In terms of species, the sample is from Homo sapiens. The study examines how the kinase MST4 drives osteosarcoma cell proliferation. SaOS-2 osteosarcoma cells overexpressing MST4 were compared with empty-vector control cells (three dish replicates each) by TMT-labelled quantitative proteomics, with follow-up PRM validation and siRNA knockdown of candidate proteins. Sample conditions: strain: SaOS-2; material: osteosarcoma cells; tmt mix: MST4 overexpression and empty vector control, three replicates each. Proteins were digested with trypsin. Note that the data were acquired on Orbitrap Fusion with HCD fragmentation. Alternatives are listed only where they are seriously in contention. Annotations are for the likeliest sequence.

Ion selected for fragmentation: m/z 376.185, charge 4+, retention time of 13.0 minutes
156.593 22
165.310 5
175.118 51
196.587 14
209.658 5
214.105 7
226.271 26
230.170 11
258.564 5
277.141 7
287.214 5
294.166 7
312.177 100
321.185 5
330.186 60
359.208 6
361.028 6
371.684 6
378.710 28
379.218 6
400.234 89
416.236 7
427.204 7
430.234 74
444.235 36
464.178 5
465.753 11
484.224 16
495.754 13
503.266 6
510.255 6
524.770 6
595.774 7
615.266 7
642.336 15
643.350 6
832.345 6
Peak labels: 175.118 [y1 +R]; 312.177 [y2 +H]; 156.593 [y2^2]; 427.204 [y3 +D]; 214.105 [y3^2]; 484.224 [y4 +G]; 615.266 [y5 +M]; 359.208 [b1 +(tmt)-E]; 416.236 [b2 +G]; 503.266 [b3 +S]; 330.186 [b4^2 +R]; 378.710 [b5^2 +P]; 444.235 [b6^2 +M]; 595.774 [b9^2 +MGD]; 294.166 [y2-H2O]; 642.336 [b4-NH3]; 321.185 [b4-H2O^2]; 371.684 [prec-H2O^4]; 230.170 [intact tag]
Sequence: (tmt)-EGSRPMMGDHR
Confidence: very strong, 99%
Matched intensity: 58%
Cleavages seen: 10 of 10
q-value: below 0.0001
Protein's organism: Homo sapiens
Precursor neutral mass: 1500.711 Da
Order not fixed by the main ion series: none